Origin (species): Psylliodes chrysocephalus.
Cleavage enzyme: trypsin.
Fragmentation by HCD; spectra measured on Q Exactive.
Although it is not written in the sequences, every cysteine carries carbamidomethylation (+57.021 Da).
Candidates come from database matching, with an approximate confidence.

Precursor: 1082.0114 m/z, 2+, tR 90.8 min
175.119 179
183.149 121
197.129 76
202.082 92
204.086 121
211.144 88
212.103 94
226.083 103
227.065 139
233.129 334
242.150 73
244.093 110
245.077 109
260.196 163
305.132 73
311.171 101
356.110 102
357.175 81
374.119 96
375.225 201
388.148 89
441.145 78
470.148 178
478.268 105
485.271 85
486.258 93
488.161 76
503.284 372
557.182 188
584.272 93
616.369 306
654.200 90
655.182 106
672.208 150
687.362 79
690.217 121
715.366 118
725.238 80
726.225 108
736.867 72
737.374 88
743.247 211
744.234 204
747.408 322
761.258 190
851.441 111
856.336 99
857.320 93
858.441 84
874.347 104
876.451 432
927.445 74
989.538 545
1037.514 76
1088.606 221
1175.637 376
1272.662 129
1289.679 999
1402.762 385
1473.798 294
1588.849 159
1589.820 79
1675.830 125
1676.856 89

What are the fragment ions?
260.196 y2; 375.225 y3; 503.284 y4; 616.369 y5; 747.408 y6; 876.451 y7; 989.538 y8; 1088.606 y9; 1175.637 y10; 1289.679 y11; 1402.762 y12; 1473.798 y13; 245.077 b2; 374.119 b3; 488.161 b4; 690.217 b6; 761.258 b7; 874.347 b8; 485.271 y4-H2O; 486.258 y4-NH3; 858.441 y7-H2O; 1272.662 y11-NH3; 227.065 b2-H2O; 356.110 b3-H2O; 470.148 b4-H2O; 557.182 b5-H2O; 672.208 b6-H2O; 743.247 b7-H2O; 744.234 b7-NH3; 856.336 b8-H2O; 857.320 b8-NH3; 202.082 internal NS; 226.083 internal EN-H2O; 242.150 internal IQ; 244.093 internal EN; 357.175 internal IQD; 388.148 internal NSDA

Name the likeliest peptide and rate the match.
EDENSDAINSVIEMIQDLK (prob. 0.99)

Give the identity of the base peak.
Identity of m/z 1289.679: y11 - the last 11 residues (NSVIEMIQDLK), charge 1+.